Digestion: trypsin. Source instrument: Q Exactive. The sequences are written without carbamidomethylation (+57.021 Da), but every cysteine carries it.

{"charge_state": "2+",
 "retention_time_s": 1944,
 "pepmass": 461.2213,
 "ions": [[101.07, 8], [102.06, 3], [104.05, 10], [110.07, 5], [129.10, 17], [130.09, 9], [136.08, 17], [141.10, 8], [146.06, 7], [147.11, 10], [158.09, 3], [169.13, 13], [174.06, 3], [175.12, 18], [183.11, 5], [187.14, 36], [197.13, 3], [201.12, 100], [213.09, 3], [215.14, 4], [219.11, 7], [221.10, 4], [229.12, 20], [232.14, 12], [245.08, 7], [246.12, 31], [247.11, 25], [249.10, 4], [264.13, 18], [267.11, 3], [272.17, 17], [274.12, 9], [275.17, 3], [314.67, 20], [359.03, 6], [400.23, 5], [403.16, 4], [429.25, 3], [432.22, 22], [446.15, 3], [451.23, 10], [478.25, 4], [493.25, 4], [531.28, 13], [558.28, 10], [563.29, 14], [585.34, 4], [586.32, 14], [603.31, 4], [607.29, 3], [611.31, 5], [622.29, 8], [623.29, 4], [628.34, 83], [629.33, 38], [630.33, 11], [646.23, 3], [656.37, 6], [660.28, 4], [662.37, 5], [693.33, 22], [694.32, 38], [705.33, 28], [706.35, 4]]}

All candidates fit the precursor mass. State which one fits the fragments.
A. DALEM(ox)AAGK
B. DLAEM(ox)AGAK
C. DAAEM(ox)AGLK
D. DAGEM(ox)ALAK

Select B (DLAEM(ox)AGAK).

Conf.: confident, 99%
Marked peaks: 147.11 y1, 275.17 y3, 493.25 y5, 622.29 y6, 693.33 y7, 229.12 b2, 129.10 y1-H2O, 130.09 y1-NH3, 429.25 y5-CH4SO, 201.12 a2, 102.06 immonium E, 104.05 immonium M